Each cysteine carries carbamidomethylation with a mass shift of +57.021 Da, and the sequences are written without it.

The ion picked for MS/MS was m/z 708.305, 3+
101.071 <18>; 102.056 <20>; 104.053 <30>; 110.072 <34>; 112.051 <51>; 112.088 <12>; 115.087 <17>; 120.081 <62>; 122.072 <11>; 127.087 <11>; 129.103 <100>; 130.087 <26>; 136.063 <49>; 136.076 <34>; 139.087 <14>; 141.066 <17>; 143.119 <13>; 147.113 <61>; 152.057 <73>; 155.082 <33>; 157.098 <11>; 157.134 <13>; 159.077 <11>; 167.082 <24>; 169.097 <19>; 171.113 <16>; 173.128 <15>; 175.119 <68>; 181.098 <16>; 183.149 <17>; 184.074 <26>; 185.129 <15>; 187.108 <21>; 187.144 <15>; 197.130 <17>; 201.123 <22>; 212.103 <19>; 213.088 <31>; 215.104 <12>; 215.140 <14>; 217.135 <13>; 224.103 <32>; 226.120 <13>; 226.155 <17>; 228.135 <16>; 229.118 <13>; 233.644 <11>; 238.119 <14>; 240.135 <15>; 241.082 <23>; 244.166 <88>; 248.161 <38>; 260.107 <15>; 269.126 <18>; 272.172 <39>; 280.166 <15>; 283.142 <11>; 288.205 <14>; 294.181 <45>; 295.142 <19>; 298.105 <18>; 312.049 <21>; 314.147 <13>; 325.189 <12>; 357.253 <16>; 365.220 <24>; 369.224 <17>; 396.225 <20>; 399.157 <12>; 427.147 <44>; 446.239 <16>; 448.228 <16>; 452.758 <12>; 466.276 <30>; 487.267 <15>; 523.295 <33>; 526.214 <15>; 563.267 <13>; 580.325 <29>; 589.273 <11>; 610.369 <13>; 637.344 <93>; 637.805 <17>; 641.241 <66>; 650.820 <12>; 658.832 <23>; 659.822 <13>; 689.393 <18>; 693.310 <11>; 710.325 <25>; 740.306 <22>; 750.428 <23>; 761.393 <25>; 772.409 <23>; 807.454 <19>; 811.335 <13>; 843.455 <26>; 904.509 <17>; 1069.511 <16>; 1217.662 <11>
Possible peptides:
  GT[Phospho]PGPGNFPFS[Phospho]PGLGGGPPPR: fairly confident
Calculated mass: 2121.9075 Da; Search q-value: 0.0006; From protein: P-loop containing nucleoside triphosphate hydrolase protein (NCU05936, Q7S2E2); Position in protein: 631-651; Precursor neutral mass: 2121.893 Da; Order not fixed by the main ion series: G1-S11
Marked peaks: 112.09 -> imm(R-NH3) | 120.08 -> imm(F) | 141.07 -> b2-H3PO4+ | 175.12 -> y1+ | 212.10 -> int GPG | 228.14 -> int GLG | 233.64 -> y4++ | 238.12 -> b3-H3PO4+ | 269.13 -> int PGN | 272.17 -> y2+ | 295.14 -> b4-H3PO4+ | 325.19 -> int PGLG | 369.22 -> y3+ | 452.76 -> y10++ | 466.28 -> y4+ | 487.27 -> y11-H3PO4++ | 523.30 -> y5+ | 563.27 -> b7-H3PO4+ | 580.33 -> y6+ | 637.34 -> y7+ | 710.33 -> b8-H3PO4+ | 750.43 -> y8+ | 807.45 -> y9+ | 904.51 -> y10+ | 1217.66 -> y13-H3PO4+

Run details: Sample from Neurospora crassa. Experimental condition: strain: FGSC 2489; genotype: wild type; medium: Vogel's salts, pre-grown on 2% sucrose; treatment: D-xylose; dose: 2 mM; time: 2 minute; extract: IMAC phosphopeptide enrichment. Protein cleavage by trypsin. Which instrument? Q Exactive.